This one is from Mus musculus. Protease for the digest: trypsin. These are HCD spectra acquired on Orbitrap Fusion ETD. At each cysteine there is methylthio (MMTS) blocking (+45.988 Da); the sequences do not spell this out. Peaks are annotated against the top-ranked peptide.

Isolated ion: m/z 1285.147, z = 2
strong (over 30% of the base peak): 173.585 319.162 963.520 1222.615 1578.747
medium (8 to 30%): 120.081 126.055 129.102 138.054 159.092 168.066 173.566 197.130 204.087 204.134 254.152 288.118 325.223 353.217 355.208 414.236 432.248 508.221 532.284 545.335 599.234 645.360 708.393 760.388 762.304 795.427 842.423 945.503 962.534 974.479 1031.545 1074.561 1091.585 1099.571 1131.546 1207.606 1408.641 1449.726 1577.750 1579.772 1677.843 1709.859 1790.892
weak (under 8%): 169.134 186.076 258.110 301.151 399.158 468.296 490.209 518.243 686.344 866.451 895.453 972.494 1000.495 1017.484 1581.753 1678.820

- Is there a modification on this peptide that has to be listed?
  Yes, this peptide has oxidation on M10 and deamidation on N21.

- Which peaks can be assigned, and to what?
  204.134 y2 +GK
319.162 y3 +N[Deamidated]
432.248 y4 +L
545.335 y5 +L
708.393 y6 +Y
795.427 y7 +S
866.451 y8 +A
963.520 y9 +P
1091.585 y10 +Q
1222.615 y11 +M
1449.726 y13 +NI
1709.859 y15 +LM[Oxidation]
1031.545 y19^2
508.221 b4
129.102 y1-18
301.151 y3-18
414.236 y4-18
945.503 y9-18
1074.561 y10-17
1578.747 y14-18
1579.772 y14-17
1790.892 y16-18
490.209 b4-18
842.423 b8-18
169.134 internal PV-28
197.130 internal PV
254.152 internal PVG
353.217 internal PVGV
645.360 internal PASYLL
120.081 imm F
159.092 imm W

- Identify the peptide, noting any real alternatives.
  FSWSPVGVLM[Oxidation]NIMQPASYLLN[Deamidated]GK (very high)

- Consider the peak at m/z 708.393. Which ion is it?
  What appears at m/z 708.393 is y6, namely the last 6 residues (YLLNGK), charge 1+.

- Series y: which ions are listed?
  y2, y3, y4, y5, y6, y7, y8, y9, y10, y11, y13, y15 and y19.